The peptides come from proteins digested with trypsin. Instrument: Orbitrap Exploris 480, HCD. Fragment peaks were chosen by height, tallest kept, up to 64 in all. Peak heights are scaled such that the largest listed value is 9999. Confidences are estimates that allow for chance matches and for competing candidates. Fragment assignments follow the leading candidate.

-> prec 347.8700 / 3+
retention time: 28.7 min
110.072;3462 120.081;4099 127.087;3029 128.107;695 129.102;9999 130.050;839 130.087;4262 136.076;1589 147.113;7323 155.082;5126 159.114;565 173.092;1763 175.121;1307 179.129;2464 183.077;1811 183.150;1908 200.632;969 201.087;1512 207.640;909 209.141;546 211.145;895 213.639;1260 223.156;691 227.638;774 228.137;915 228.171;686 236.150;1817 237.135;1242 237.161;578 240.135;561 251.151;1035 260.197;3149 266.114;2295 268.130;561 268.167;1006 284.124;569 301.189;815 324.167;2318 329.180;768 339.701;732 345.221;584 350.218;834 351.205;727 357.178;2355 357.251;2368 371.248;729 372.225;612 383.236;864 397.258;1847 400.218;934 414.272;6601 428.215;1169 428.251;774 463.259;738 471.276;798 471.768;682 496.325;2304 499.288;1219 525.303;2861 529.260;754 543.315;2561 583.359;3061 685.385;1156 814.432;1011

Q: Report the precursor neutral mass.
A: In daltons, 1040.588, from (m/z − 1.00728) × 3.

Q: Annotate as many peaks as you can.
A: 147.113 [y1], 260.197 [y2], 357.251 [y3], 179.129 [y3 2+], 414.272 [y4], 207.640 [y4 2+], 543.315 [y5], 685.385 [y7], 814.432 [y8], 471.768 [y9 2+], 228.171 [b2], 428.251 [b4], 499.288 [b5], 129.102 [y1-H2O], 130.087 [y1-NH3], 525.303 [y5-H2O], 463.259 [y9-NH3 2+], 211.145 [b2-NH3], 266.114 [internal EGP-H2O], 268.167 [internal GPL], 284.124 [internal EGP], 400.218 [internal KEAA]

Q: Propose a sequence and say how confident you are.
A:
1) VKEAAEGPLK (prob. 0.99)